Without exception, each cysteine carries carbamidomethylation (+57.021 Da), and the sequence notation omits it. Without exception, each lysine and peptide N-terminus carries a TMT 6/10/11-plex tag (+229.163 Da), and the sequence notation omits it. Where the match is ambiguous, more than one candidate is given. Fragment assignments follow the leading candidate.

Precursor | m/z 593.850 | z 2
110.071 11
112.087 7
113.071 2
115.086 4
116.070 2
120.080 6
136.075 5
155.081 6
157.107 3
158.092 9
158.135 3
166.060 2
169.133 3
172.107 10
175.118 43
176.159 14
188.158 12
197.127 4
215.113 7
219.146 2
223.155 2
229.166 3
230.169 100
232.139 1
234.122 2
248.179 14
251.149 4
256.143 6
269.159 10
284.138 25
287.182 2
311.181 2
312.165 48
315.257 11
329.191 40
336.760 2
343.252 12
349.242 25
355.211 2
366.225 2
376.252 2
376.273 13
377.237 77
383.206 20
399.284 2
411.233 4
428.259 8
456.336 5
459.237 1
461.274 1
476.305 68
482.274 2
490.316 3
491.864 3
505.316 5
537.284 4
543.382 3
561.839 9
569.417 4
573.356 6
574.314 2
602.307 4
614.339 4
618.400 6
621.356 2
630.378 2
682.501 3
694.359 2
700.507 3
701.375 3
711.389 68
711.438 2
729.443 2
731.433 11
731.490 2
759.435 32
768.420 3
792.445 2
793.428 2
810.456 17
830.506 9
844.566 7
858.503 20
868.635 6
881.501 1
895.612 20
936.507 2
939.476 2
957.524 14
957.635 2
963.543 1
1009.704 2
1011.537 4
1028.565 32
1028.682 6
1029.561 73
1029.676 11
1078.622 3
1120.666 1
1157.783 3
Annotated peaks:
m/z 175.118: y1 +R
m/z 232.139: y2 +G
m/z 329.191: y3 +P
m/z 428.259: y4 +V
m/z 614.339: y5 +W
m/z 711.389: y6 +P
m/z 810.456: y7 +V
m/z 377.237: b1 +F
m/z 476.305: b2 +V
m/z 573.356: b3 +P
m/z 759.435: b4 +W
m/z 858.503: b5 +V
m/z 157.107: y1-H2O
m/z 158.092: y1-NH3
m/z 215.113: y2-NH3
m/z 311.181: y3-H2O
m/z 312.165: y3-NH3
m/z 411.233: y4-NH3
m/z 694.359: y6-NH3
m/z 793.428: y7-NH3
m/z 349.242: a1
m/z 830.506: a5
m/z 155.081: int PG
m/z 169.133: int VP-CO
m/z 197.127: int VP
m/z 256.143: int PW-CO
m/z 284.138: int PW
m/z 383.206: int VPW
m/z 482.274: int VPWV
m/z 112.087: Imm-R-NH3
m/z 120.080: Imm-F
m/z 230.169: cleaved tag
Peptide call: FVPWVPGR (99%)
Calculated mass: 1185.6862 Da
Explained intensity: 61%
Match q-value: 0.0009
Organism: Nematostella vectensis

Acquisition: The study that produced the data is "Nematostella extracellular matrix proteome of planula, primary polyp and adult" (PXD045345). The sample comes from Nematostella vectensis. Enzyme used for proteolysis: trypsin. The measurements were made on Q Exactive.